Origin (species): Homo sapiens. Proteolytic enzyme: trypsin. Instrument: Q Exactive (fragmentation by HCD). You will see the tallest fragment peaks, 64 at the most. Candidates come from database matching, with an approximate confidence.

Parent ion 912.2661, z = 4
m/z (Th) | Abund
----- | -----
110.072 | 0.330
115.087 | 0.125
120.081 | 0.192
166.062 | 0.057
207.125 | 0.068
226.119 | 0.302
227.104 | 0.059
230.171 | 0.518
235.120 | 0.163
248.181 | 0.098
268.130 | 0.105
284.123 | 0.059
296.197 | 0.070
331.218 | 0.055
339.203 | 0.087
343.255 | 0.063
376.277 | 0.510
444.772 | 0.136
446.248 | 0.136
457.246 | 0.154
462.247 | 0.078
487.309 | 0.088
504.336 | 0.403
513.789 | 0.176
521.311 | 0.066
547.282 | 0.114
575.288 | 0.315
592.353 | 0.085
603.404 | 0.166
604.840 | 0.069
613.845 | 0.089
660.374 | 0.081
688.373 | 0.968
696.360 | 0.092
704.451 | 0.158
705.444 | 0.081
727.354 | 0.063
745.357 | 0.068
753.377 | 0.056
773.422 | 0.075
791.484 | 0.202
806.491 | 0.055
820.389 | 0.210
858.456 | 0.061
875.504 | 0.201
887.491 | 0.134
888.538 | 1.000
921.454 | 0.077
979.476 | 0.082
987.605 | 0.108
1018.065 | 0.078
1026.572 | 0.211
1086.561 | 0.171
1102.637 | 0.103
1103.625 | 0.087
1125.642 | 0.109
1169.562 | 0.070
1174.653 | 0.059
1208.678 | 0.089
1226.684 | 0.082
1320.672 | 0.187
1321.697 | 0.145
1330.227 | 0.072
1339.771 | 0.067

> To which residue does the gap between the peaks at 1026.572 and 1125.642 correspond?
The match is valine (V): gap 99.070, residue mass 99.068.

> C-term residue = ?
Lysine, written K.

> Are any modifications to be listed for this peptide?
Yes. Modification(s): a TMT 6/10/11-plex tag on the N-terminus and a TMT 6/10/11-plex tag on K29.

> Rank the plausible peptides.
(+229.16)-TDELPQLVTLPHPNLHGPEILDVPSTVQK(+229.16) - near certain

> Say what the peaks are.
888.538 (y6) | 688.373 (b4) | 230.171 (tag ion) | 376.277 (y1) | 504.336 (y2) | 110.072 (imm H) | 575.288 (b3) | 226.119 (int PQ) | 1026.572 (b7) | 791.484 (y5) | 603.404 (y3) | 235.120 (int PH) | 704.451 (y4) | 1321.697 (b22-NH3++) | 444.772 (y6++) | 446.248 (b2) | 1125.642 (b8) | 987.605 (y7) | 1102.637 (y8) | 696.360 (int PHPNLH) | 1208.678 (b9-H2O) | 487.309 (y2-NH3) | 339.203 (int LPQ) | 1226.684 (b9) | 660.374 (a4) | 462.247 (int HPNL) | 1018.065 (b16++) | 773.422 (b19+++) | 1330.227 (b22++) | 207.125 (int PH-CO) | 1339.771 (b10) | 227.104 (int PE) | 284.123 (int GPE) | 331.218 (b1)

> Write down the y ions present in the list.
y1, y2, y3, y4, y5, y6, y7 and y8.